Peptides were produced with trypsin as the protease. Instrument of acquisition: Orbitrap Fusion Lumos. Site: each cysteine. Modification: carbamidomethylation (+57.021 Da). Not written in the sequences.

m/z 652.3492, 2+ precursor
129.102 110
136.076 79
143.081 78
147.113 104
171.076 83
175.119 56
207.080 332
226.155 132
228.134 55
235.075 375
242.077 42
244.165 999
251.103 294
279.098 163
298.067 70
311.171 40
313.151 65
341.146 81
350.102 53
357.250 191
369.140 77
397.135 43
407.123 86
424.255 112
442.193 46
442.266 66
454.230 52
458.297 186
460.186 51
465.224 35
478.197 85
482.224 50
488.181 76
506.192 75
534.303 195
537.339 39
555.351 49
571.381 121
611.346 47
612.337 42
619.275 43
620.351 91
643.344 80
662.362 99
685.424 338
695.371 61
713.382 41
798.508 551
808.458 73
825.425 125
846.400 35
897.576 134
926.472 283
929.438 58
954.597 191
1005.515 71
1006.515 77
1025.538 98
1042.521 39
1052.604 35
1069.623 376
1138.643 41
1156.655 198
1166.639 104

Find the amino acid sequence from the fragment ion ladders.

The precursor sits at m/z 652.3492 with charge 2+, so the neutral mass is 1302.684 Da.

y series read C-terminus first; origin at water plus a proton (19.018):
y1 147.113: +128.095 = K
y2 244.165: +97.052 = P
y3 357.250: +113.085 = L/I
y4 458.297: +101.047 = T
y5 571.381: +113.084 = L/I
y6 685.424: +114.043 = N
y7 798.508: +113.084 = L/I
y8 897.576: +99.068 = V
y9 954.597: +57.021 = G
y10 1069.623: +115.026 = D
y11 1156.655: +87.032 = S
Last y ion to whole peptide (MH+): 147.04 = M(+15.99)

With a proton (1.007) as the starting point, the b ladder from the N-terminus reads:
b2 235.075: +234.068 = a mass that would fit M(+15.99) + S
b3 350.102: +115.027 = D
b4 407.123: +57.021 = G
b5 506.192: +99.069 = V
b6 619.275: +113.083 = L/I
b8 846.400: +227.125 = a mass that would fit A + R, or L/I + N, or Q + V

M[Oxidation]SDGVLNITLPK is the matched peptide, and its calculated mass is 1302.685 Da. The ladders do not distinguish L from I.

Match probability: 99%
Assigned peaks: [(129.102, "y1-H2O"), (147.113, "y1"), (171.076, "b2-CH4SO"), (207.080, "a2"), (226.155, "y2-H2O"), (228.134, "internal-LN"), (235.075, "b2"), (244.165, "y2"), (350.102, "b3"), (357.250, "y3"), (407.123, "b4"), (442.193, "b5-CH4SO"), (442.266, "internal-LNIT"), (458.297, "y4"), (478.197, "a5"), (488.181, "b5-H2O"), (506.192, "b5"), (571.381, "y5"), (619.275, "b6"), (620.351, "precursor-CH4SO 2+"), (643.344, "precursor-H2O 2+"), (685.424, "y6"), (798.508, "y7"), (846.400, "b8"), (897.576, "y8"), (929.438, "b9-H2O"), (954.597, "y9"), (1042.521, "b10-H2O"), (1052.604, "y10-NH3"), (1069.623, "y10"), (1138.643, "y11-H2O"), (1156.655, "y11")]